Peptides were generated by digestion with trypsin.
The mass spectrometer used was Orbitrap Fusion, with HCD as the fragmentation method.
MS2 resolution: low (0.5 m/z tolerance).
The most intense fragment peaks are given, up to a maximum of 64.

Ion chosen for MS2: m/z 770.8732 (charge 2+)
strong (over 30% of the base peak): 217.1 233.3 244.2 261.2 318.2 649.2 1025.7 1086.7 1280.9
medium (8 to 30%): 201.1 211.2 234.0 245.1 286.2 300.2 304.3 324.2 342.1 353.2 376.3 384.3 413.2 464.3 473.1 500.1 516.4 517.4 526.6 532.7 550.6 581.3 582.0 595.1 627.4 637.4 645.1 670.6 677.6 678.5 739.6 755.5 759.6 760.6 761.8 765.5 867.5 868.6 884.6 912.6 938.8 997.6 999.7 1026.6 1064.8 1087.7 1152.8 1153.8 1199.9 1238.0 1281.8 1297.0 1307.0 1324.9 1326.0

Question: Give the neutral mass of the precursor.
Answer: The calculation (m/z − 1.00728) × 2 returns 1539.732 Da.

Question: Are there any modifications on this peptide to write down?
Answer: No, none.

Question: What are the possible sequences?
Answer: IFGAGGGLGHASPDSPT
Posterior probability: 99%

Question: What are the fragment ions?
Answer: y2 217.1 | a2 233.3 | b12 1025.7 | y15 1280.9 | b3 318.2 | b2 261.2 | y5 516.4 | y13 1152.8 | y15 13C 1281.8 | y3 304.3 | b11 938.8 | b15 1324.9 | b15 13C 1326.0 | b3-H2O 300.2 | y13 13C 1153.8 | b12 13C 1026.6 | b10 867.5 | y3-H2O 286.2

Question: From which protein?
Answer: 26S proteasome non-ATPase regulatory subunit 14 homolog (RPN11, Q9LT08), residues 7 to 23.